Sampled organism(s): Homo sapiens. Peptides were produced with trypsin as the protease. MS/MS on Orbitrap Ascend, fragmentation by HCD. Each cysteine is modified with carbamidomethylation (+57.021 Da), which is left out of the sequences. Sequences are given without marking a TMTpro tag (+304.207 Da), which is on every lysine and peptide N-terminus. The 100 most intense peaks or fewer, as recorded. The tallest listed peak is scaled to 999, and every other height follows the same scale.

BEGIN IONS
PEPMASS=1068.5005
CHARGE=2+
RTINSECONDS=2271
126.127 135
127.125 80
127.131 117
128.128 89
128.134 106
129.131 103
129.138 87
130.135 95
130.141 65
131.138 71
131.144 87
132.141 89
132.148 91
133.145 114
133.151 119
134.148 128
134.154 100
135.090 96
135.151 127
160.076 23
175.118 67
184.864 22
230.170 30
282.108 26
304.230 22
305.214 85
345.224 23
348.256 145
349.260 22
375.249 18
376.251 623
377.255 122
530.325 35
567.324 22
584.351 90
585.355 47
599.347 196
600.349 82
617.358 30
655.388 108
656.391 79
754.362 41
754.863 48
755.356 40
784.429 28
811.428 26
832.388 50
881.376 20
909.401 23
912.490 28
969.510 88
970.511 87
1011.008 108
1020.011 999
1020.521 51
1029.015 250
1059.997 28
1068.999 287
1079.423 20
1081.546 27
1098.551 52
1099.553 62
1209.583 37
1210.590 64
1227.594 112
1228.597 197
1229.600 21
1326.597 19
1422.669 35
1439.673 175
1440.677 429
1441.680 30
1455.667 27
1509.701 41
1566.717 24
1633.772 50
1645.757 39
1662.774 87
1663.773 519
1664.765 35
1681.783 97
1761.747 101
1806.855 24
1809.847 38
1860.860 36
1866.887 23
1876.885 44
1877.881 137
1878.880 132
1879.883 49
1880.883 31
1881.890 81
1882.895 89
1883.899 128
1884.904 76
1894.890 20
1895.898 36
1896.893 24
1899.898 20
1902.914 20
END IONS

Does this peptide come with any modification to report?
Yes, namely phosphorylation on S4.

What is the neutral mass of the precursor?
2134.986 Da, obtained as 2 × (m/z − 1.00728).

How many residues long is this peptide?
Residue count: 19.

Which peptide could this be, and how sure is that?
  APGS[+79.9663]PDEEGGAEAPAAGIR	very strong

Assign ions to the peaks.
y1	175.118
y3	345.224
y6	584.351
y7	655.388
y8	784.429
y10	912.490
y11	969.510
y12	1098.551
y13	1227.594
y15	1439.673
b1	376.251
b3	530.325
b6	909.401
y6-NH3	567.324
y13-H2O	1209.583
y18-H3PO4	1662.774
b4-H3PO4	599.347
b6-H3PO4	811.428
a1	348.256
whole tag	305.214
reporter	126.127
reporter	127.125
reporter	127.131
reporter	128.128
reporter	128.134
reporter	129.131
reporter	129.138
reporter	130.135
reporter	130.141
reporter	131.138
reporter	131.144
reporter	132.141
reporter	132.148
reporter	133.145
reporter	133.151
reporter	134.148
reporter	134.154
reporter	135.151
a1 isotope	349.260
b1 isotope	377.255
y6 isotope	585.355
b4-H3PO4 isotope	600.349
y7 isotope	656.391
y11 isotope	970.511
y12 isotope	1099.553

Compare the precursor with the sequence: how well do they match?
The computed m/z is 1068.5001; the error is therefore +0.4 ppm.

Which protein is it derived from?
Synemin (SYNM, O15061), residues 1046 to 1064.

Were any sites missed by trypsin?
Missed cleavages: none.

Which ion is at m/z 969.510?
mz=969.510; ion=y11; description=the last 11 residues (GGAEAPAAGIR), charge 1+